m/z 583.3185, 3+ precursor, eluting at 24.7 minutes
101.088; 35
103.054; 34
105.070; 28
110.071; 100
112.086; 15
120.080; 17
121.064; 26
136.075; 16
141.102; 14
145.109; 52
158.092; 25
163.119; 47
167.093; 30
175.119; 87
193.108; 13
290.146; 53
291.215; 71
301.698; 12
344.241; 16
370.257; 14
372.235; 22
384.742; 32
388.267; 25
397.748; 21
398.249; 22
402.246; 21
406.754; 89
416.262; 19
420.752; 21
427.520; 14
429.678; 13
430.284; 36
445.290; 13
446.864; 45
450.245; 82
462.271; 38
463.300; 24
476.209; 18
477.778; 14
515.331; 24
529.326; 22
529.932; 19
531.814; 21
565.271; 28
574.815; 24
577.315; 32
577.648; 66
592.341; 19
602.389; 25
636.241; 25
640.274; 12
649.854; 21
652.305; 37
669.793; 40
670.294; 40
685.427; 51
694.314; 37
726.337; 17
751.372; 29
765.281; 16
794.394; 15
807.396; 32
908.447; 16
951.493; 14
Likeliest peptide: [iTRAQ4plex]-K[iTRAQ4plex]GQTHTLEDFQR
Confidence in the match: 99%
Close rivals: -
Molecular formula: C70[13C]6H122N22[15N]2O23; Calculated monoisotopic mass: 1746.9257 Da; Bonds covered: 7 of 11; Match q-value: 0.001; Observed mass: 1746.934 Da; Residues whose order the peaks leave open: K1-Q3, T4-H5, F10-Q11
Matched peaks:
110.071: imm(H)
175.119: y1
450.245: y3
577.648: p-NH3+++
145.109: cleaved tag
685.427: b4-H2O
462.271: b6-H2O++
694.314: y5
577.315: p-H2O+++
807.396: y6
565.271: y4
602.389: b3
158.092: y1-NH3
649.854: b9++
420.752: b5++
592.341: b8++
120.080: imm(F)
908.447: y7
112.086: imm(R-NH3)
301.698: b3++

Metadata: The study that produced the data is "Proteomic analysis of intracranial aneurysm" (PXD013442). The sample comes from Homo sapiens. Sample details: material: brain vessel tissue; groups in itraq mix: control and three intracranial aneurysm subgroups (pooled). The peptides come from proteins digested with trypsin. Acquisition details: instrument LTQ Orbitrap, fragmentation HCD.